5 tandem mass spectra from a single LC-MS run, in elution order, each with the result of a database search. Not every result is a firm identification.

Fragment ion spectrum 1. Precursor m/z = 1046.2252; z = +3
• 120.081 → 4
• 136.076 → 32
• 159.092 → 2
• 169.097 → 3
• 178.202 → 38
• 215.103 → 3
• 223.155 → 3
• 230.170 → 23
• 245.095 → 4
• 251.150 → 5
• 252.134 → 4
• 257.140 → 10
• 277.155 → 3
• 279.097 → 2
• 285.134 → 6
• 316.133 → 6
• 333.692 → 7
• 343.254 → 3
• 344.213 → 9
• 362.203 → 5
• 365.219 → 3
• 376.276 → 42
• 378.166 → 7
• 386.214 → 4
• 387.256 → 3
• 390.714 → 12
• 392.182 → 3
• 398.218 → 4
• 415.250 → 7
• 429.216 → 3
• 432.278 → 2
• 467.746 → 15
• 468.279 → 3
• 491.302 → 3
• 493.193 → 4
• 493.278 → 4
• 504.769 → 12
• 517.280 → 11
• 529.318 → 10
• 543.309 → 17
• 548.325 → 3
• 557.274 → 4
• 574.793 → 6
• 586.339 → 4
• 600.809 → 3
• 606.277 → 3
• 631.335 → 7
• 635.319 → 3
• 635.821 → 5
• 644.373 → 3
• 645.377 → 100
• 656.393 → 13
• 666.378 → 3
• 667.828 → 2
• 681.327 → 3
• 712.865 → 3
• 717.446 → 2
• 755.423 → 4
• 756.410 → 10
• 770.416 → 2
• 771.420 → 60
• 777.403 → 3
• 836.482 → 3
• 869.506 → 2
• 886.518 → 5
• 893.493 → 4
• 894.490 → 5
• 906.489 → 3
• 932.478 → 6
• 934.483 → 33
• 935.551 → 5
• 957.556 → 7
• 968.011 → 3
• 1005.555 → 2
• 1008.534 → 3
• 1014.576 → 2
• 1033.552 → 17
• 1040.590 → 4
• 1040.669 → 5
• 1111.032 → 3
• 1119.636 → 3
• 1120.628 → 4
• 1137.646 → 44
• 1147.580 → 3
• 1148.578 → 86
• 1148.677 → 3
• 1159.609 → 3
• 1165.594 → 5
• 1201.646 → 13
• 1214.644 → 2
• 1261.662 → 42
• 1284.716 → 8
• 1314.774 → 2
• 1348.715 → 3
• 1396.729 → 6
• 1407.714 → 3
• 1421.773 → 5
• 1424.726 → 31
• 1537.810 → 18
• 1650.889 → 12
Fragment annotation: y_1 +K[TMT6plex] = 376.276, y_2 +D = 491.302, y_3 +G = 548.325, y_4 +P = 645.377, y_6 +LQ = 886.518, y_7 +A = 957.556, y_9 +PM[Oxidation] = 1201.646, y_10 +F = 1348.715, y_22(2+) = 1396.729, b_1 +[TMT6plex]-N = 344.213, b_2 +A = 415.250, b_3 +Q = 543.309, b_4 +L = 656.393, b_5 +D = 771.420, b_6 +Y = 934.483, b_7 +V = 1033.552, b_8 +D = 1148.578, b_9 +L = 1261.662, b_10 +Y = 1424.726, b_11 +I = 1537.810, b_12 +I = 1650.889, b_14(2+) +HF = 968.011, y_5-H2O = 755.423, y_5-NH3 = 756.410, y_8-CH4SO = 1040.590, y_9-CH4SO = 1137.646, y_10-CH4SO = 1284.716, y_11-CH4SO = 1421.773, a_2 = 387.256, a_6 = 906.489, a_7 = 1005.555, internal-VD = 215.103, internal-IH-CO = 223.155, internal-PM[Oxidation] = 245.095, internal-IH = 251.150, internal-HF-CO = 257.140, internal-LY = 277.155, internal-DY = 279.097, internal-HF = 285.134, internal-PM[Oxidation]A = 316.133, internal-DYV = 378.166, internal-LDY = 392.182, internal-IHF = 398.218, internal-PM[Oxidation]AL = 429.216, internal-DYVD = 493.193, internal-PM[Oxidation]ALQ = 557.274, imm F = 120.081, imm Y = 136.076, cleaved tag = 230.170
Rank 1: [TMT6plex]-NAQLDYVDLYIIHFPM[Oxidation]ALQPGDK[TMT6plex] isolated at M+1 (0.95)
Molecular formula: C139[13C]8H225N31[15N]2O40S
Intensity explained: 74%
Precursor neutral mass: 3135.654 Da (M+1 peak)

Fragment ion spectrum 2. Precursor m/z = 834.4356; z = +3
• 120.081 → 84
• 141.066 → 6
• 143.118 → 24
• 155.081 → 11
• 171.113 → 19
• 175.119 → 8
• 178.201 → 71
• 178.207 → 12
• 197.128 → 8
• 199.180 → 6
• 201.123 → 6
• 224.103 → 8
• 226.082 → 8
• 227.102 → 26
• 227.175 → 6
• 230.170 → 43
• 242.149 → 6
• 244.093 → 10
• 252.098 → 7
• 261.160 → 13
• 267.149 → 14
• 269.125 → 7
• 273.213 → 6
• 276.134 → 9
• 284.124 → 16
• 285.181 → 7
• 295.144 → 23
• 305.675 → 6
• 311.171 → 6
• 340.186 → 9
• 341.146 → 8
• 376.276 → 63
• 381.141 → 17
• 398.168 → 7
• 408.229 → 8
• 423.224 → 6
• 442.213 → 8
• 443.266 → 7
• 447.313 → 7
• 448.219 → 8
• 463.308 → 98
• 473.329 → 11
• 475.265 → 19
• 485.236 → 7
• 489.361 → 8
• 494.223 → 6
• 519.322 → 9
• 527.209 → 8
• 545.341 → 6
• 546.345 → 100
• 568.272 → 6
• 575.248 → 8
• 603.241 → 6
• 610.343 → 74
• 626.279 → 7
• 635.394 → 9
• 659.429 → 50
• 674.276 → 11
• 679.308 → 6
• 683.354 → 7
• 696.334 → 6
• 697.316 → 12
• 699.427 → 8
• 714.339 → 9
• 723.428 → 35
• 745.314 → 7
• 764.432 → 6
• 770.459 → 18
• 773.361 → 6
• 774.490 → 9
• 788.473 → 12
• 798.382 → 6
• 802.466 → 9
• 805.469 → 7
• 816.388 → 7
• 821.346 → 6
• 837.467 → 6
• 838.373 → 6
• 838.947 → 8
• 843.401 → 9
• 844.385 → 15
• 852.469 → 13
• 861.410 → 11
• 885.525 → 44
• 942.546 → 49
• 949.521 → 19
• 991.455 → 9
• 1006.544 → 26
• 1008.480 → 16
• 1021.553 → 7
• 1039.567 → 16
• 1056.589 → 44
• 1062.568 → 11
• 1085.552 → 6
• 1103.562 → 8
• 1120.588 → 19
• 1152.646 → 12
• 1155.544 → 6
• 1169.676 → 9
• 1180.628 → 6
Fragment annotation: y_1 +K[TMT6plex] = 376.276, y_2 +S = 463.308, y_3 +M[Oxidation] = 610.343, y_3(2+) = 305.675, y_4 +I = 723.428, y_5 +E = 852.469, y_6 +P = 949.521, y_6(2+) = 475.265, y_7 +G = 1006.544, y_8 +N = 1120.588, b_2 +AV = 171.113, b_3 +A = 242.149, b_5 +NE = 485.236, b_8 +TGA = 714.339, b_9 +F = 861.410, b_10 +F = 1008.480, b_11 +F = 1155.544, y_3-CH4SO = 546.345, y_4-CH4SO = 659.429, y_5-CH4SO = 788.473, y_6-CH4SO = 885.525, y_6-CH4SO(2+) = 443.266, y_7-CH4SO = 942.546, y_8-CH4SO = 1056.589, y_8-NH3 = 1103.562, y_9-CH4SO = 1169.676, b_6-H2O = 568.272, b_7-NH3 = 626.279, b_8-H2O = 696.334, b_8-NH3 = 697.316, b_9-H2O = 843.401, b_9-NH3 = 844.385, b_10-NH3 = 991.455, a_2 = 143.118, internal-NGP = 269.125, internal-GAF = 276.134, internal-GPE = 284.124, internal-PEI = 340.186, internal-NGPE = 398.168, internal-FFL = 408.229, internal-FFF = 442.213, imm F = 120.081, cleaved tag = 230.170
Rank 1: AVANETGAFFFLINGPEIM[Oxidation]SK[TMT6plex] (0.99)
Molecular formula: C112[13C]4H178N25[15N]O33S
Intensity explained: 65%
Precursor neutral mass: 2500.285 Da

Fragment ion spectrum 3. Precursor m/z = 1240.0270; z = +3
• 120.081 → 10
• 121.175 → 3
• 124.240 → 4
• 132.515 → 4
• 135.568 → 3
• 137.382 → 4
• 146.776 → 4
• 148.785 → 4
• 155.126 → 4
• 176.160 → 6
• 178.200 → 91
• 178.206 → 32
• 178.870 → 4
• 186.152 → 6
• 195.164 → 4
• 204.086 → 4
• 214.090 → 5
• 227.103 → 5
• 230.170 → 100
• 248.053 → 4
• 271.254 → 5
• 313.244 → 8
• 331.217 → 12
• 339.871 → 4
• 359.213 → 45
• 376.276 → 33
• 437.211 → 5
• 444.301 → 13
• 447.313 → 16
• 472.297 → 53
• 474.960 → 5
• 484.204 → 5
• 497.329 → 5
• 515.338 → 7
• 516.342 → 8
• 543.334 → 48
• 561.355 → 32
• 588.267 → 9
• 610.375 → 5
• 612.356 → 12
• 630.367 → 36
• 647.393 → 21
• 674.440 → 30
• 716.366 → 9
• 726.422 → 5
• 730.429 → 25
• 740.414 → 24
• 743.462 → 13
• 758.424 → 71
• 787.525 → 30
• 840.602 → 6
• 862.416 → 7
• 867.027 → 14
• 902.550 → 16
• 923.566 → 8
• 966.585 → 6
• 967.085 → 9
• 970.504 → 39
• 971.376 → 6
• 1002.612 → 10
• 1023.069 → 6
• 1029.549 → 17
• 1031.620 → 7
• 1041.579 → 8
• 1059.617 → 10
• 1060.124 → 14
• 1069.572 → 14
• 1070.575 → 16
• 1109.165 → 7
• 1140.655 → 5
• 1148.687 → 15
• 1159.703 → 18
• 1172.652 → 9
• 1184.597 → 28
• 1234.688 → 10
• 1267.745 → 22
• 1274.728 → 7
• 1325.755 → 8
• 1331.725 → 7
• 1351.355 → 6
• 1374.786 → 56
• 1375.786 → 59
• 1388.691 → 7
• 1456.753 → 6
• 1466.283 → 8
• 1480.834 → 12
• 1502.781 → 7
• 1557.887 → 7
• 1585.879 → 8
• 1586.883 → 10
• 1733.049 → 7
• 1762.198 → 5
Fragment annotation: no ion series assigned
Rank 1: none found
Precursor neutral mass: 3717.059 Da

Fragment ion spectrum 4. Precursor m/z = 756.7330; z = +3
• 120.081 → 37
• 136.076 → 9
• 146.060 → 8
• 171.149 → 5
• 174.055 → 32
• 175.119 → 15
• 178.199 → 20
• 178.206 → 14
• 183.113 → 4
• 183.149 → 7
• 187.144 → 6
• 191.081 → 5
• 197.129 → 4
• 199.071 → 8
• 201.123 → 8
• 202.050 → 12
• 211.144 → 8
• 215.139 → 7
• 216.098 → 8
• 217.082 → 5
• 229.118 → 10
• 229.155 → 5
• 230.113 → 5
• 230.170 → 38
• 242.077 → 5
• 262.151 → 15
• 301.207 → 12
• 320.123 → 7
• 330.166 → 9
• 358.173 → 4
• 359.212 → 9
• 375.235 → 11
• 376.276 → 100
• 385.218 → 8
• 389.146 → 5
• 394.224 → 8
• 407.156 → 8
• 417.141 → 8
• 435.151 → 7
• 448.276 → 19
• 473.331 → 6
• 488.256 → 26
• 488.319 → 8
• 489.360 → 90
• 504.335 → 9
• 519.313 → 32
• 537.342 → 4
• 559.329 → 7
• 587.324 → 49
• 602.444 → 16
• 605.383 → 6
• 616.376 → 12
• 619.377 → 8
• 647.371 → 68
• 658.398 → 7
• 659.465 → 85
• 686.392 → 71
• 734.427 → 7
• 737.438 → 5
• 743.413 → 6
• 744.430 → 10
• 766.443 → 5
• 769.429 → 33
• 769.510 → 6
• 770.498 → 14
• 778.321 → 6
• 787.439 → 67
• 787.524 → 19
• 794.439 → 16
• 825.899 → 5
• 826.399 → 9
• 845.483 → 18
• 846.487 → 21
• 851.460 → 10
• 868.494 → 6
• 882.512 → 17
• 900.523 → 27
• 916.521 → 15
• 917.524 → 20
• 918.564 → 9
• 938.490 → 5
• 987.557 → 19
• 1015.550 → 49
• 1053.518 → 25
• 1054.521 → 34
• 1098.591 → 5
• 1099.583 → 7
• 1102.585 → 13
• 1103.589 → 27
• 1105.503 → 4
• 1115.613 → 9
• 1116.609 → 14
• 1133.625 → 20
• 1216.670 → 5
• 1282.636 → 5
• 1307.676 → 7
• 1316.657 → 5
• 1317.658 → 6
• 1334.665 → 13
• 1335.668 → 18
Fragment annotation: y_1 +R = 175.119, y_2 +S = 262.151, y_3 +L = 375.235, y_4 +L = 488.319, y_5 +Q = 616.376, y_6 +Q = 744.430, y_7 +T = 845.483, y_8 +A = 916.521, y_9 +A = 987.557, y_10 +D = 1102.585, b_1 +[TMT6plex]-A = 301.207, b_2 +F = 448.276, b_3 +A = 519.313, b_4 +Q = 647.371, b_5 +F = 794.439, b_6 +G = 851.460, b_7 +S = 938.490, b_8 +D = 1053.518, b_11-H2O = 1334.665, a_4 = 619.377, a_5 = 766.443, internal-TQQ = 358.173, internal-FGSD = 407.156, imm F = 120.081, cleaved tag = 230.170, b_11-H2O M+1 = 1335.668
Rank 1: [TMT6plex]-AFAQFGSDLDAATQQLLSR (0.99)
Molecular formula: C97[13C]4H159N26[15N]O32
Intensity explained: 27%
Precursor neutral mass: 2267.177 Da
Peptide ends: one end was not made by the enzyme

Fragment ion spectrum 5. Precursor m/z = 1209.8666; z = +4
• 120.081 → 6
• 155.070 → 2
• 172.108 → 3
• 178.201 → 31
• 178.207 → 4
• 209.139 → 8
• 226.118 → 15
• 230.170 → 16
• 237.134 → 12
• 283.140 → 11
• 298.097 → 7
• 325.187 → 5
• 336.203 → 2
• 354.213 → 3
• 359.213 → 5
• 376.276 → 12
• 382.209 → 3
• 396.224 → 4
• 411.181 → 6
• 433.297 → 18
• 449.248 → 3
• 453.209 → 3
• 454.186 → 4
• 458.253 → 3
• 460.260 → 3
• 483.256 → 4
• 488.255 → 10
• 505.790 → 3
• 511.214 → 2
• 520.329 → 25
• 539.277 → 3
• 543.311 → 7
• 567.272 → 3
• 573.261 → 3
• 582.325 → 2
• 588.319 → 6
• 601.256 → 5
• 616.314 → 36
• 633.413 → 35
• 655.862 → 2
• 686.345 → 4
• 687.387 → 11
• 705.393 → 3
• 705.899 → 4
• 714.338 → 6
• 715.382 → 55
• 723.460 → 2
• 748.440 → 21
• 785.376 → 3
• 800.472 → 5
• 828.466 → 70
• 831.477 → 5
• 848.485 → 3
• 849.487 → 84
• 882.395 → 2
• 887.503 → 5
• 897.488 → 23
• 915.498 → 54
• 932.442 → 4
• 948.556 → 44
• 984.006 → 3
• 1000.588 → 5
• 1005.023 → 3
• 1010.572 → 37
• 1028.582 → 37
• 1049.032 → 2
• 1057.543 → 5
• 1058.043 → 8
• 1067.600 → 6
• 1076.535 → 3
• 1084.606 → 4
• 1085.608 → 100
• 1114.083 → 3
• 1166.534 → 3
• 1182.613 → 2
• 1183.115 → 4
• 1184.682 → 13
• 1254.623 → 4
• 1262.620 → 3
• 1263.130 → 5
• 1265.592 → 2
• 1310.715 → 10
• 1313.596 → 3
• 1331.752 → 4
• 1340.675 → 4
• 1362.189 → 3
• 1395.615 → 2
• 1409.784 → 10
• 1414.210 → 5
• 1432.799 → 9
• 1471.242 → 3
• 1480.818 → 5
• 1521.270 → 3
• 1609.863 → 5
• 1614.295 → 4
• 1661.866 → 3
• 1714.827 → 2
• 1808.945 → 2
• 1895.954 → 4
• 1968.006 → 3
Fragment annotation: y_1 +K[TMT6plex] = 376.276, y_2 +G = 433.297, y_3 +S = 520.329, y_4 +L = 633.413, y_5 +D = 748.440, y_6 +T = 849.487, y_7 +V = 948.556, y_8(2+) +H = 543.311, y_9 +V = 1184.682, y_10 +F = 1331.752, y_11 +T = 1432.799, y_13 +ND = 1661.866, y_14 +F = 1808.945, y_15 +S = 1895.954, y_16(2+) +A = 984.006, y_17(2+) +F = 1057.543, y_18(2+) +I = 1114.083, y_19(2+) +H = 1182.613, y_20(2+) +C[Carbamidomethyl] = 1262.620, y_22(2+) +GV = 1340.675, y_23(2+) +F = 1414.210, b_1 +[TMT6plex]-E = 359.213, b_2 +E = 488.255, b_3 +Q = 616.314, b_4 +V = 715.382, b_5 +I = 828.466, b_6 +S = 915.498, b_7 +L = 1028.582, b_8 +G = 1085.608, b_10 +PQ = 1310.715, b_11 +V = 1409.784, b_12 +A = 1480.818, b_13 +E = 1609.863, y_6-H2O = 831.477, y_17-NH3(2+) = 1049.032, b_6-H2O = 897.488, b_7-H2O = 1010.572, b_8-H2O = 1067.600, a_2 = 460.260, a_3 = 588.319, a_4 = 687.387, a_5 = 800.472, a_6 = 887.503, a_7 = 1000.588, internal-VH-CO = 209.139, internal-PQ = 226.118, internal-VH = 237.134, internal-GPQ = 283.140, internal-C[Carbamidomethyl]H = 298.097, internal-PQV = 325.187, internal-VHV = 336.203, internal-GPQV = 382.209, internal-LGPQ = 396.224, internal-C[Carbamidomethyl]HI = 411.181, internal-HVTD = 453.209, internal-GVC[Carbamidomethyl]H = 454.186, imm F = 120.081, cleaved tag = 230.170, y_17(2+) M+1 = 1058.043, y_19(2+) M+1 = 1183.115, y_20(2+) M+1 = 1263.130
Rank 1: [TMT6plex]-EEQVISLGPQVAEGENVFGVC[Carbamidomethyl]HIFASFNDTFVHVTDLSGK[TMT6plex] isolated at M+1 (0.98)
Molecular formula: C211[13C]8H334N52[15N]2O67S
Intensity explained: 86%
Precursor neutral mass: 4835.437 Da (M+1 peak)

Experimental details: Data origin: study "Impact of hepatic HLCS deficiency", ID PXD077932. The biological material was derived from Mus musculus. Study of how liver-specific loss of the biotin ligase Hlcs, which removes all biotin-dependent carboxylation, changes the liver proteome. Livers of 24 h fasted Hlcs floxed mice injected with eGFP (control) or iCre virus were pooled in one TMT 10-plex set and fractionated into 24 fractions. The sample: run type: fraction series; material: liver; genotype: Hlcs floxed; time: 24 h fasted; tmt mix: eGFP-injected control and iCre-injected Hlcs liver knockout; fraction: 9. The digesting enzyme was trypsin. The mass spectrometer used was Orbitrap Fusion Lumos, with HCD as the fragmentation method.